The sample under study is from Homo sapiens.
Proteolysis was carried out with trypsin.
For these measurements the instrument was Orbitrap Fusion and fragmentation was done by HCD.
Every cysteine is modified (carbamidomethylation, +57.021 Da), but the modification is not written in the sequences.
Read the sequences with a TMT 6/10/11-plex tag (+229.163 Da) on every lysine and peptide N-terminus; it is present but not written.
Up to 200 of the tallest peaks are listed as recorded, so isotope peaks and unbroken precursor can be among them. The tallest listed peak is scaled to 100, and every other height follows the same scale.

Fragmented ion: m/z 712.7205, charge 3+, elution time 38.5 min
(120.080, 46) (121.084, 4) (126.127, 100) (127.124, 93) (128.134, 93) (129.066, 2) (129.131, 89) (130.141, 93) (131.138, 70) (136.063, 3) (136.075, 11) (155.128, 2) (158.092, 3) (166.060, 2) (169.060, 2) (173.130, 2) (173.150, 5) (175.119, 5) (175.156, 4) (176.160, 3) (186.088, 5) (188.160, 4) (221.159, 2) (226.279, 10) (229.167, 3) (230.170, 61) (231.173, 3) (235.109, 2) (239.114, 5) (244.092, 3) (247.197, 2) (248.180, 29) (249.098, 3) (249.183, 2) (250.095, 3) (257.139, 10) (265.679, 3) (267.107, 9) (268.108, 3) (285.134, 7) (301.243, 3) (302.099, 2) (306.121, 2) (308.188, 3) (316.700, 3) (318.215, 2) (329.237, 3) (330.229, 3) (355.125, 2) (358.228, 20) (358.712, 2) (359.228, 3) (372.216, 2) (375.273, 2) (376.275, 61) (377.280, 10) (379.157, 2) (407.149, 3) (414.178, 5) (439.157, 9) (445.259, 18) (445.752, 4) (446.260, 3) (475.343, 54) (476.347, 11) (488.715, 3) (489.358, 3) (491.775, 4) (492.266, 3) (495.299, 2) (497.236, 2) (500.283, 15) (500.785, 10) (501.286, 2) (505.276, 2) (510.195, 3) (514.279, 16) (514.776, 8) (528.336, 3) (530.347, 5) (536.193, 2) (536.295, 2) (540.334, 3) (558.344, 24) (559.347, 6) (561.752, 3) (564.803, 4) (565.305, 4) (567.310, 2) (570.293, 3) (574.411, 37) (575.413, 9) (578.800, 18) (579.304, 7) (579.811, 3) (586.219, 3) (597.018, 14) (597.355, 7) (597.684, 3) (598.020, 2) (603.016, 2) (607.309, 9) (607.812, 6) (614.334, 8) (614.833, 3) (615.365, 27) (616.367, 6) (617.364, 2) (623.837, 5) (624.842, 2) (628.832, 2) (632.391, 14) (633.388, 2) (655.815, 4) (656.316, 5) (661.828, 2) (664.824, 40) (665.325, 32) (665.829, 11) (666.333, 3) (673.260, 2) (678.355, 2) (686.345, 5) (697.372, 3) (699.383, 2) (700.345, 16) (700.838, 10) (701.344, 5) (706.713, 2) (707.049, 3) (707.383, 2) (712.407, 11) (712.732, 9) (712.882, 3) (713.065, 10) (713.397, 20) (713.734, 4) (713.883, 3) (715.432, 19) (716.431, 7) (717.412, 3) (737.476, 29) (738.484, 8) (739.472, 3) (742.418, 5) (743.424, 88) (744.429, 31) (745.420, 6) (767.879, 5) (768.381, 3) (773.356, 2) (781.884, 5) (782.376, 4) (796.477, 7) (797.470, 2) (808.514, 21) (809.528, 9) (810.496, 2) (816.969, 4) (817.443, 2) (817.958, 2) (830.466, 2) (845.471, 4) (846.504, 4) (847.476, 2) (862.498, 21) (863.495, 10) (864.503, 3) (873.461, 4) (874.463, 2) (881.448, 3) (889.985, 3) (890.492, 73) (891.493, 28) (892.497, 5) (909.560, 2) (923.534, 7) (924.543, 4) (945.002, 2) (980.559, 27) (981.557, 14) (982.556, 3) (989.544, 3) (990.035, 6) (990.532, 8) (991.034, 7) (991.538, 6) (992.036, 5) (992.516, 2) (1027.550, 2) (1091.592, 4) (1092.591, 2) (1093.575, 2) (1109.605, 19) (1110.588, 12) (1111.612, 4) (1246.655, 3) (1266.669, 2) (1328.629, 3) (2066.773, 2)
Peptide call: QSIGQFHEGDAYVVK
Match probability: 0.99
Modifications: only the fixed ones
Formula: C91[13C]8H152N22[15N]2O28
Monoisotopic mass: 2135.1417 Da
Cleavages seen: 14 of 14
Species: Homo sapiens
Observed mass: 2135.140 Da
Interpreted peaks:
120.080  Imm-F
121.084  Imm-F iso1
126.127  reporter
127.124  reporter
128.134  reporter
129.131  reporter
130.141  reporter
131.138  reporter
136.075  Imm-Y
158.092  internal GQ-CO
186.088  internal GQ
230.170  tag ion
231.173  tag ion iso1
235.109  internal AY
239.114  internal HE-CO
244.092  internal GDA
249.098  internal HE-H2O
257.139  internal FH-CO
267.107  internal HE
285.134  internal FH
302.099  internal EGD
330.229  a1
358.228  b1
359.228  b1 iso1
376.275  y1
377.280  y1 iso1
414.178  internal FHE
439.157  internal HEGD
445.259  b2
446.260  b2 iso1
475.343  y2
476.347  y2 iso1
505.276  b7-H2O++
514.279  b7++
514.776  b7++ iso1
530.347  a3
540.334  b3-H2O
558.344  b3
559.347  b3 iso1
574.411  y3
575.413  y3 iso1
578.800  b8++
579.304  b8++ iso1
579.811  b8++ iso2
607.309  b9++
607.812  b9++ iso1
615.365  b4
616.367  b4 iso1
617.364  b4 iso2
623.837  y9++
655.815  b10-H2O++
656.316  b10-NH3++
664.824  b10++
665.325  b10++ iso1
665.829  b10++ iso2
666.333  b10++ iso3
697.372  y10++
700.345  b11++
706.713  parent-H2O+++
707.049  parent-NH3+++
707.383  parent-NH3+++ iso1
715.432  a5
716.431  a5 iso1
737.476  y4
738.484  y4 iso1
743.424  b5
744.429  b5 iso1
773.356  b12-NH3++
808.514  y5
862.498  a6
863.495  a6 iso1
864.503  a6 iso2
873.461  b6-NH3
874.463  b6-NH3 iso1
881.448  y14-NH3++
890.492  b6
891.493  b6 iso1
892.497  b6 iso2
923.534  y6
924.543  y6 iso1
980.559  y7
981.557  y7 iso1
982.556  y7 iso2
1027.550  b7
1091.592  y8-H2O
1092.591  y8-H2O iso1
1109.605  y8
1246.655  y9
1328.629  b10